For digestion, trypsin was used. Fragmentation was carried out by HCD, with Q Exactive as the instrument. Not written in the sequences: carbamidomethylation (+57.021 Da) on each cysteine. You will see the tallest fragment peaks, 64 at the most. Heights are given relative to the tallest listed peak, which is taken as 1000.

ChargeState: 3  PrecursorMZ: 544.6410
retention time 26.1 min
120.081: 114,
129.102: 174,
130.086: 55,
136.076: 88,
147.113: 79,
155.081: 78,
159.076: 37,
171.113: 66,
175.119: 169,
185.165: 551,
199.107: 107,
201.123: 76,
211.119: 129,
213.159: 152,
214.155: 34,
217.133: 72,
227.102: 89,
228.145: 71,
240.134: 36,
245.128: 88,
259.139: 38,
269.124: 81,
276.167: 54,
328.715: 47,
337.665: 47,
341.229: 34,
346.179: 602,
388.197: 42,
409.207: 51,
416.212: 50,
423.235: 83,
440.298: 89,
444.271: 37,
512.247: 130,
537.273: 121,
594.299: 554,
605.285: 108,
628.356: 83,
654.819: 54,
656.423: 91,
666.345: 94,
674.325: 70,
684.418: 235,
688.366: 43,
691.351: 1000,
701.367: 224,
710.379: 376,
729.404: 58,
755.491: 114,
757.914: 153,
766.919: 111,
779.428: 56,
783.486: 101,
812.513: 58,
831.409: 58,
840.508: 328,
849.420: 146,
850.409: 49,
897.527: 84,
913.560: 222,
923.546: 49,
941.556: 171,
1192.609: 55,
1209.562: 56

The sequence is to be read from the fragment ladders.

The precursor ion (m/z 544.6410, charge 3+) has a neutral mass of 1630.901 Da.

y ions, from the C-terminus, starting at water plus a proton (19.018):
y1 175.119: +156.101 = R
y2 276.167: +101.048 = T
y3 423.235: +147.068 = F
y4 537.273: +114.038 = N
y5 594.299: +57.026 = G
y6 691.351: +97.052 = P
y8 849.420: +158.069 = possibly A + S, or G + T (order not shown)
y(n) 1192.609: +343.189 = a gap of unknown composition
End of the y ladder to MH+: 439.30 = a gap of unknown composition

b series, N-terminal residue first, counted from a proton (1.007):
b2 213.159: +212.152 = possibly L/I + V (order not shown)
b4 440.298: +227.139 = possibly A + R, or L/I + N, or Q + V (order not shown)
b6 684.418: +244.120 = possibly F + P, or L/I + M (order not shown)
b7 783.486: +99.068 = V
b8 840.508: +57.022 = G
b9 941.556: +101.048 = T

These singly charged ions give only part of the sequence: [212.152][227.139][244.120]VGTPGNFTR.

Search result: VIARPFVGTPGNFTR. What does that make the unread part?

212.152 = VI (calculated 212.152)
227.139 = AR (calculated 227.138)
244.120 = PF (calculated 244.121)
Calculated mass 1630.894 Da; observed 1630.901 Da.

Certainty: 99%
Peak labels: y6 = 691.351, y6++ = 346.179, y5 = 594.299, a2 = 185.165, y13++ = 710.379, b8 = 840.508, b6 = 684.418, y13-H2O++ = 701.367, a9 = 913.560, b9 = 941.556, y1 = 175.119, y14-H2O++ = 757.914, b2 = 213.159, y8 = 849.420, y4 = 537.273, Imm-F = 120.081, a7 = 755.491, y14++ = 766.919, internal-TP = 199.107, b7 = 783.486, y12-NH3++ = 666.345, a6 = 656.423, b4 = 440.298, internal-PF = 245.128, y3 = 423.235, internal-PGN = 269.124, internal-PG = 155.081, internal-PF-CO = 217.133, internal-AR = 228.145, y6-NH3 = 674.325, internal-TP-CO = 171.113, a8 = 812.513, b14++ = 729.404, y8-H2O = 831.409, y11 = 1192.609, y2 = 276.167, y8-H2O++ = 416.212, b9-H2O = 923.546, y6-NH3++ = 337.665, y2-NH3 = 259.139, internal-GT = 159.076, internal-IAR = 341.229